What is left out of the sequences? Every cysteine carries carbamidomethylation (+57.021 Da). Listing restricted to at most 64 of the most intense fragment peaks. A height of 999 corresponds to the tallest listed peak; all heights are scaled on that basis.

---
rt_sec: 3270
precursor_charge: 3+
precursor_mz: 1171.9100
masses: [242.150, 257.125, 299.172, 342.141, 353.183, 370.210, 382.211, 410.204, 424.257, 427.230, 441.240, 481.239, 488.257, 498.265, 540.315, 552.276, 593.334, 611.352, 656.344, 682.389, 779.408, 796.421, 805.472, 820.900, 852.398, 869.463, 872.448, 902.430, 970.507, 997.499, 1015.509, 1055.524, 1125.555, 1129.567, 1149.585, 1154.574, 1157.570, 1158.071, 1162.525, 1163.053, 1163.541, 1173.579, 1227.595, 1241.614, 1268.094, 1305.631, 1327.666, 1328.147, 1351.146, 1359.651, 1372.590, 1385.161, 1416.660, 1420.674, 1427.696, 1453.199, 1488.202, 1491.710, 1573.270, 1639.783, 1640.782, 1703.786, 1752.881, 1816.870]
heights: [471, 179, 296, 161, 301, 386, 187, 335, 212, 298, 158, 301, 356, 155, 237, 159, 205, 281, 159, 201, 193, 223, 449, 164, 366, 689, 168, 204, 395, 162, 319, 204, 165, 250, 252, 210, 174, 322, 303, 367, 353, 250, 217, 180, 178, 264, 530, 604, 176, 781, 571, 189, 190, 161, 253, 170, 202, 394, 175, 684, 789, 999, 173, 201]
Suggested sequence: LQQGLAANPSGYGPLTELPDWSYADGRPAPPM(ox)K (firm, 99%)
PTMs: oxidation on M32
Calculated monoisotopic mass: 3512.7035 Da
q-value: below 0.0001
Measured neutral mass: 3512.708 Da
Fragment assignments: 242.15: b2, 257.13: int QQ, 299.17: int QGL, 353.18: b3-NH3, 370.21: b3, 410.20: b4-NH3, 424.26: y4-CH4SO, 427.23: b4, 488.26: y4, 540.32: b5, 593.33: b6-H2O, 611.35: b6, 656.34: y6, 682.39: b7, 779.41: b8-NH3, 805.47: y8-CH4SO, 852.40: y15^2, 869.46: y8, 1055.52: y10, 1157.57: y21^2, 1158.07: y21^2 isotope, 1305.63: y12, 1351.15: y25-NH3^2, 1359.65: y25^2, 1416.66: y26^2, 1420.67: b27-H2O^2, 1491.71: y13, 1639.78: y15-CH4SO, 1640.78: y15-CH4SO isotope, 1703.79: y15, 1752.88: y16-CH4SO, 1816.87: y16

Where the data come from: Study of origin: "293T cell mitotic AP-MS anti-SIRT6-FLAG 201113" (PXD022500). Sample species: Homo sapiens. The sample: strain: HEK293T; material: cells; treatment: paclitaxel (mitotic arrest); time: mitosis; medium: DMEM with 10% fetal bovine serum; extract: anti-FLAG immunoprecipitation, in-gel digest. Proteins were subjected to digestion with trypsin. Peptides were fragmented with HCD and the spectra were recorded on Q Exactive HF.